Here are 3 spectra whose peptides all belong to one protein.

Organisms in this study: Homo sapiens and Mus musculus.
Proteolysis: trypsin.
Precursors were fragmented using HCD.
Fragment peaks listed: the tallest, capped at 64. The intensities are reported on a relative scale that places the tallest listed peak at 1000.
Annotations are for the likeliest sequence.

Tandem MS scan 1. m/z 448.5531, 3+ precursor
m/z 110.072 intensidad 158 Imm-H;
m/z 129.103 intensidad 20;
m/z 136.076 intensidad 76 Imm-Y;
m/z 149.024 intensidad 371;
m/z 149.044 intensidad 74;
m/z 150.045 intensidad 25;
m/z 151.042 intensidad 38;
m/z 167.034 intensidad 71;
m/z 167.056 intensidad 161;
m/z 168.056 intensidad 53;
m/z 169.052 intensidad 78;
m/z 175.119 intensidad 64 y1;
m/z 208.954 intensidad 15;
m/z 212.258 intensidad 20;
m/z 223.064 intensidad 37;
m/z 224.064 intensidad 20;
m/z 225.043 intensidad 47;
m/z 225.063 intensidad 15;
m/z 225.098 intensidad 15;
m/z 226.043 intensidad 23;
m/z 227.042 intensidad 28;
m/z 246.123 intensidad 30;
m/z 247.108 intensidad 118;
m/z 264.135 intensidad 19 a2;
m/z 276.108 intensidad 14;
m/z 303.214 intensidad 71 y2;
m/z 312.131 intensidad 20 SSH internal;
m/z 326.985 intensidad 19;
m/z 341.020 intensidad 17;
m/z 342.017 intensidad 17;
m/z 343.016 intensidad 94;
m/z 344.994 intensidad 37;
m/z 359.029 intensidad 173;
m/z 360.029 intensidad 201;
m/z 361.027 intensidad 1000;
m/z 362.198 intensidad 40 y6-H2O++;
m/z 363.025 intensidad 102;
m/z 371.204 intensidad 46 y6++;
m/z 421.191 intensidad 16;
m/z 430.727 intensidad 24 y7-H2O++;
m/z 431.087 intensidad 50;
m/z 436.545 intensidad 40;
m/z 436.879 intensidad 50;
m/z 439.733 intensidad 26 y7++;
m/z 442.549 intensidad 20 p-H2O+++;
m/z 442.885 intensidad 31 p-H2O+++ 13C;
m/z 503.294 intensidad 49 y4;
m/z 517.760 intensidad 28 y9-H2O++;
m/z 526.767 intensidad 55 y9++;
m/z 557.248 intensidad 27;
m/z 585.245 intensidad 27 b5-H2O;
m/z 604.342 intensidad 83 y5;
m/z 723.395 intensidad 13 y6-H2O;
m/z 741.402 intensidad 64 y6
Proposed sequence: QYSSHHTAEKR
Conf.: 0.99

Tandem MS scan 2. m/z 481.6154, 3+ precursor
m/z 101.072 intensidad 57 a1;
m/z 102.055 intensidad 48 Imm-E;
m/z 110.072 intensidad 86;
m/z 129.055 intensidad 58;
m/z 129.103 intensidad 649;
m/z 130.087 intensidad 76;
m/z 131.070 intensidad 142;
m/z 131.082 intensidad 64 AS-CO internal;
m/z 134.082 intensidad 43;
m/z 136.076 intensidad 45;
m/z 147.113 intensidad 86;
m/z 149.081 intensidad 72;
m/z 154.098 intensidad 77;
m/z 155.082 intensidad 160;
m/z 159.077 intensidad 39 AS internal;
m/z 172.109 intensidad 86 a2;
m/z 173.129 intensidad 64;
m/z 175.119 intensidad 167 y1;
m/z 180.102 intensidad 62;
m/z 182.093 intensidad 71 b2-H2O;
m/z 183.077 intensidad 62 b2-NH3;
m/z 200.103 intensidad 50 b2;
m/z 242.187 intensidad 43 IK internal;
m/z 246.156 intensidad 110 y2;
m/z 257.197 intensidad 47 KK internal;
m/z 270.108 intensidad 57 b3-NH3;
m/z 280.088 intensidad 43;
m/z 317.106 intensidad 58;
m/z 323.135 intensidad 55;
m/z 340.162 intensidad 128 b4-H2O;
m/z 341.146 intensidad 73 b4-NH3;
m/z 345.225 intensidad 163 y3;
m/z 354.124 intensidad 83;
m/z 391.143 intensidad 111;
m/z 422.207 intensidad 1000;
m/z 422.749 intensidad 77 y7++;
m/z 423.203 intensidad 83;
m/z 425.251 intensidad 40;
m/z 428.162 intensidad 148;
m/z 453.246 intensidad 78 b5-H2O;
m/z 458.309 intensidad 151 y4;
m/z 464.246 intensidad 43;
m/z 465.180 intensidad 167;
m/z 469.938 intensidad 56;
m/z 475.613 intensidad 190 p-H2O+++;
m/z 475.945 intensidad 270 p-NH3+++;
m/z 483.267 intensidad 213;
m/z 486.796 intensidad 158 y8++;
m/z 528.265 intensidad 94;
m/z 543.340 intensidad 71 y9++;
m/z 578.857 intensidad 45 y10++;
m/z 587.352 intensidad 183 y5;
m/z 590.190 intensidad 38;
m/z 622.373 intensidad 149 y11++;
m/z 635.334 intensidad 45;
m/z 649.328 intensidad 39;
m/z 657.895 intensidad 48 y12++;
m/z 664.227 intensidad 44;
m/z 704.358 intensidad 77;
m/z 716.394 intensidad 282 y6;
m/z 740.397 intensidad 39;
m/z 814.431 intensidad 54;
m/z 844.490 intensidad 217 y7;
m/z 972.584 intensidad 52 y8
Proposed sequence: QASAIKKEELVAR
Conf.: 0.99

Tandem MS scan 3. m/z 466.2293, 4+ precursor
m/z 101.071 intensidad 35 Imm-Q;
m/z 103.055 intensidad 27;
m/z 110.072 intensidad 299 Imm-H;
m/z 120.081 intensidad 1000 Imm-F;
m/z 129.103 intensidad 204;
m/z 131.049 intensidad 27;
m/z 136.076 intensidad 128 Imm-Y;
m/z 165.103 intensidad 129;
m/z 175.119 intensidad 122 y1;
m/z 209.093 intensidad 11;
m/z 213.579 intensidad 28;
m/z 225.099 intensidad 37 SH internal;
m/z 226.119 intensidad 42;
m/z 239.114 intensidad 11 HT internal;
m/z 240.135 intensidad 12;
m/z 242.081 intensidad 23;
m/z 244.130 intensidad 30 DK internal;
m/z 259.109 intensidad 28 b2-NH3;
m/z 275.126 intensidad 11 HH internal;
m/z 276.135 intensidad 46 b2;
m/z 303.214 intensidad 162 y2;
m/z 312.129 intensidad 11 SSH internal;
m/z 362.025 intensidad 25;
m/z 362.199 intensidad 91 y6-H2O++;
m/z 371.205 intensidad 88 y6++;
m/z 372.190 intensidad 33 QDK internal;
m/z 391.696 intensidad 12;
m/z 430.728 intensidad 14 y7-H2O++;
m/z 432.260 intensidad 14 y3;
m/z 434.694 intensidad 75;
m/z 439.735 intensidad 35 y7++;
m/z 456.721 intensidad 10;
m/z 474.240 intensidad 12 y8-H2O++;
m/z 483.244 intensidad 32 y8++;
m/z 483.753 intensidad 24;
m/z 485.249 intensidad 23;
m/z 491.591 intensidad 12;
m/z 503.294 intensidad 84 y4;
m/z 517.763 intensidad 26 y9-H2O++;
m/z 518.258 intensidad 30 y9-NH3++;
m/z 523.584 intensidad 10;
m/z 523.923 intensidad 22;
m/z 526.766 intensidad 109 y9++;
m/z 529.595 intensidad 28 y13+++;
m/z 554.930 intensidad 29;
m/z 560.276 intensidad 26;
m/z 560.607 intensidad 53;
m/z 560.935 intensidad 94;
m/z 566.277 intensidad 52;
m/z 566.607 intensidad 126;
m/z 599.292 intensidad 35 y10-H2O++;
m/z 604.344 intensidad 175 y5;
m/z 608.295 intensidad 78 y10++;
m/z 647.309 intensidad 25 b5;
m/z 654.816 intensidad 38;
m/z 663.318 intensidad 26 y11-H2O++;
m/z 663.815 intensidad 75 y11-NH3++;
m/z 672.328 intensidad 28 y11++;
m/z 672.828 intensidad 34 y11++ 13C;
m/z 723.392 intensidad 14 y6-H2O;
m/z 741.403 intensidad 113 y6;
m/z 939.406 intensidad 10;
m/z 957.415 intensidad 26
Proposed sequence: FQDKQYSSHHTAEKR
Conf.: 0.99

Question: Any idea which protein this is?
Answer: Secretogranin-1 (CHGB, P05060, Homo sapiens).

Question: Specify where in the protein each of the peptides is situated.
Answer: QASAIKKEELVAR (204-216), FQDKQYSSHHTAEKR (501-515), QYSSHHTAEKR (505-515).

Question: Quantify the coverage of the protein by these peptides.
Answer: 28 of 677 residues, which is 4%.